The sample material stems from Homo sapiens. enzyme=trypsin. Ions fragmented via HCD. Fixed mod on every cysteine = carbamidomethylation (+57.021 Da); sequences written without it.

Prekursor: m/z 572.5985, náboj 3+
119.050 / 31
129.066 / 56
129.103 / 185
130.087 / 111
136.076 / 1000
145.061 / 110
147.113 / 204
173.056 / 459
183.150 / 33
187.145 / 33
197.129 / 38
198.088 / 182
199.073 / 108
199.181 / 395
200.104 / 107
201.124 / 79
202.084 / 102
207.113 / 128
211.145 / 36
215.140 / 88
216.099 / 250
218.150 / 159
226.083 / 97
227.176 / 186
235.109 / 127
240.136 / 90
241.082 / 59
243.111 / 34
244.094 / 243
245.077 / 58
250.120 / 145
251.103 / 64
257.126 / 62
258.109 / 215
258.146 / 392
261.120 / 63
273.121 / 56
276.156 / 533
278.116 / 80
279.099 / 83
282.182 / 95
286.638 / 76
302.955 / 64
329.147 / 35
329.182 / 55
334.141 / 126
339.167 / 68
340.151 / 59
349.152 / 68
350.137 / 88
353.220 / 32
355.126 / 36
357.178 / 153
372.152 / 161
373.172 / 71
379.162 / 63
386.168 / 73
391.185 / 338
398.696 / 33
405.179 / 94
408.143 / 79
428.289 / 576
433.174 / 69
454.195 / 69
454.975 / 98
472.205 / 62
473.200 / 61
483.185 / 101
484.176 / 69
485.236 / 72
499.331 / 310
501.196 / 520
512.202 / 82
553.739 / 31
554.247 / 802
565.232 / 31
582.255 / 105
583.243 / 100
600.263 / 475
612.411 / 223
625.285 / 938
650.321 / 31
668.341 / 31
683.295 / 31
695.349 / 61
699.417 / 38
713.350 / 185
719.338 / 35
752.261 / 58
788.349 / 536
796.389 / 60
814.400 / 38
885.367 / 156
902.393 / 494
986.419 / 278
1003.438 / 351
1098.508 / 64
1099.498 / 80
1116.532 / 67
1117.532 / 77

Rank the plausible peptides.
DGAQEVLTNYAYDEK
Reliability: confident
Not ruled out: none found

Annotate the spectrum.
147.113	y1
276.156	y2
391.185	y3
554.247	y4
625.285	y5
788.349	y6
902.393	y7
1003.438	y8
1116.532	y9
173.056	b2
244.094	b3
372.152	b4
501.196	b5
600.263	b6
713.350	b7
814.400	b8
129.103	y1-H2O
130.087	y1-NH3
258.146	y2-H2O
373.172	y3-H2O
386.168	y6-NH3 2+
885.367	y7-NH3
986.419	y8-NH3
1098.508	y9-H2O
1099.498	y9-NH3
226.083	b3-H2O
355.126	b4-NH3
483.185	b5-H2O
582.255	b6-H2O
583.243	b6-NH3
796.389	b8-H2O
145.061	a2
216.099	a3
473.200	a5
129.066	internal GA
187.145	internal LT-CO
197.129	internal LT-H2O
200.104	internal AQ
207.113	internal YA-CO
215.140	internal LT
235.109	internal YA
245.077	internal DE
250.120	internal NY-CO
251.103	internal YD-CO
257.126	internal GAQ
258.109	internal QE
278.116	internal NY
279.099	internal YD
329.147	internal AQE
329.182	internal LTN
339.167	internal QEV-H2O
349.152	internal NYA
350.137	internal AYD
357.178	internal QEV
379.162	internal TNY
408.143	internal YDE
136.076	imm(Y)
1117.532	y9 isotope